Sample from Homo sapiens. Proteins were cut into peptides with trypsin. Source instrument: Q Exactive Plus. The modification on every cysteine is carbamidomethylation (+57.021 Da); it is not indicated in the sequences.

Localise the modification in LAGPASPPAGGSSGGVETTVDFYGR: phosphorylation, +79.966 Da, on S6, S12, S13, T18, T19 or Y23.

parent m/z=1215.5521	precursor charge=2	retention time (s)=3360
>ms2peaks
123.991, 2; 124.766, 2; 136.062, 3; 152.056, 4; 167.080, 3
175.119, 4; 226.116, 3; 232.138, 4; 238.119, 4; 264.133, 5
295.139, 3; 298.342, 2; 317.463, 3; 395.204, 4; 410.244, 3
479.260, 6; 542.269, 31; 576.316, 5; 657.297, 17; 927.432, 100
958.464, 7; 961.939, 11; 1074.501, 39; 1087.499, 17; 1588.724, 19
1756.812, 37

Evidence: y19++ at 927.432, y16 at 1588.724 and y18 at 1756.812. Fits S6. Does not fit S12. Checked against y19++ at 927.432, y16 at 1588.724 and y18 at 1756.812: S6 fits, no fit for S13. It is S6, and not T18, that fits y19++ at 927.432, y16 at 1588.724 and y18 at 1756.812. The site is S6: LAGPAS(+79.97)PPAGGSSGGVETTVDFYGR.

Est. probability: 0.99
Explained peaks: 175.12 -> y1 +R; 232.14 -> y2 +G; 395.20 -> y3 +Y; 542.27 -> y4 +F; 657.30 -> y5 +D; 958.46 -> y8 +TTV; 1087.50 -> y9 +E; 1588.72 -> y16; 1756.81 -> y18 +PA; 927.43 -> y19++ +P; 410.24 -> b5; 961.94 -> y20-H3PO4++; 1074.50 -> y23-H3PO4++; 479.26 -> b6-H3PO4; 576.32 -> b7-H3PO4; 226.12 -> AGP internal